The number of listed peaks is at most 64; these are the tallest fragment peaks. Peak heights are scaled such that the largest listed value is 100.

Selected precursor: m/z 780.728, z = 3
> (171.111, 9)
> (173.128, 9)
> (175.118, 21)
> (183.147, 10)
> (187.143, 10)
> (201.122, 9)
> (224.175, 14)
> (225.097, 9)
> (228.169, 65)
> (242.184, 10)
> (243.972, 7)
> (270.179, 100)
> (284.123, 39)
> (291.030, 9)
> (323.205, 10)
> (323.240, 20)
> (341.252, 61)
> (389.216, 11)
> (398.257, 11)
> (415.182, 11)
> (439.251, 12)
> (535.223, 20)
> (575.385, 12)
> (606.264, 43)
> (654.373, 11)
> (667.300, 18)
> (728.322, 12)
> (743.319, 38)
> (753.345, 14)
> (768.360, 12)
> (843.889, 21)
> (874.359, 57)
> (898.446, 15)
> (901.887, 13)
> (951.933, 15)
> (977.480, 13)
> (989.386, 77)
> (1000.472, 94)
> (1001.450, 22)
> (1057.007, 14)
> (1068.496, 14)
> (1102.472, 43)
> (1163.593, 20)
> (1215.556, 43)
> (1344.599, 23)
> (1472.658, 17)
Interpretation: VKLPTDTLQELLDMHAAC[Carbamidomethyl]ER, 0.99
Modifications: carbamidomethylation on C18
Matched intensity: 72%
Backbone bonds with an ion: 15 of 19
Precursor neutral mass: 2339.162 Da
Order not shown by the fragments: V1-K2, T7-L8, A17-E19
Identified fragments:
175.118 → y1
535.223 → y4
606.264 → y5
743.319 → y6
874.359 → y7
989.386 → y8
1102.472 → y9
1215.556 → y10
1344.599 → y11
1472.658 → y12
843.889 → y14^2
951.933 → y16^2
1000.472 → y17^2
1057.007 → y18^2
228.169 → b2
341.252 → b3
270.179 → b5^2
654.373 → b6
728.322 → y12-NH3^2
323.240 → b3-H2O
242.184 → internal KL
415.182 → internal PTDT

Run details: organism=Homo sapiens. The sample: material: urine; method: MStern blot, Q Exactive, 75 min gradient, DDA. The digestion used trypsin. Fragmentation mode: HCD.